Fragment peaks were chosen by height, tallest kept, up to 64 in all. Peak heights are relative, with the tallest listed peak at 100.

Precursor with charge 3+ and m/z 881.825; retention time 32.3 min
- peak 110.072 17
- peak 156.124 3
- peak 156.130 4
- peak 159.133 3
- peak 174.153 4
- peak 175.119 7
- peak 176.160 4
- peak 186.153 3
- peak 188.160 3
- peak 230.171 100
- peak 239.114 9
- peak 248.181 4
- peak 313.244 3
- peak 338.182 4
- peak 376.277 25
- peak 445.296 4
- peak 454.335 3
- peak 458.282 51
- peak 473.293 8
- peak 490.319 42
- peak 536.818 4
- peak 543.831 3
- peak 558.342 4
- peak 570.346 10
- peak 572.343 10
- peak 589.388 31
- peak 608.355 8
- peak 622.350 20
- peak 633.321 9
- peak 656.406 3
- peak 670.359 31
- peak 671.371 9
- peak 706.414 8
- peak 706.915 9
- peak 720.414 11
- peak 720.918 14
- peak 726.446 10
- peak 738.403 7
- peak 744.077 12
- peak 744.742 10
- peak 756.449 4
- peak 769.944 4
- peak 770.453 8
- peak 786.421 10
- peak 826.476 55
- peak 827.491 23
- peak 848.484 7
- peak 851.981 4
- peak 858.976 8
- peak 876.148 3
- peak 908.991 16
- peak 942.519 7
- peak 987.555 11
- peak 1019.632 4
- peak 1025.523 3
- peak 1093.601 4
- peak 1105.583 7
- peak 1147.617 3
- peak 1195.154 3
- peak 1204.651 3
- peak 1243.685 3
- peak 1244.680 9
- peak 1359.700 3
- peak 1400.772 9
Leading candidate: [TMT6plex]-K[Succinyl]PDSK[TMT6plex]EPVVYDTHVNK[TMT6plex] [0.90]
Theoretical neutral mass: 2642.4524 Da
Matched intensity: 65%
Backbone bonds with an ion: 11 of 15
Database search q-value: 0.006
Source protein: Titin (Ttn, A2ASS6)
Measured neutral mass: 2642.453 Da
Order not shown by the fragments: P2-D3, S4-E6, P7-V8
Interpreted peaks:
230.171,cleaved tag
458.282,b1
490.319,y2
670.359,b3
589.388,y3
376.277,y1
827.491,y5
622.350,b6^2
110.072,immonium H
908.991,b11^2
720.918,b8^2 M+1
720.414,b8^2
987.555,y13^2
726.446,y4
786.421,int PDSK[TMT6plex]E
239.114,int TH
1400.772,y10
473.293,y2-17
942.519,y6
1105.583,y7
769.944,b9^2
1093.601,y15^2
445.296,int SK[TMT6plex]
338.182,int THV
1243.685,b6
876.148,parent-17^3
1204.651,y8

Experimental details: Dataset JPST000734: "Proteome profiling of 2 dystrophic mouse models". Sample origin: Mus musculus. Sample details: strain: C57BL/6 background; material: tibialis anterior muscle; health: mixed: healthy and Duchenne muscular dystrophy models; time: 16 weeks of age; multiplexed genotypes: wild type, mdx, mdx52 (3 mice each); fraction: IEF fraction 67. Protein digestion was performed with trypsin. Which instrument and fragmentation? Q Exactive and HCD.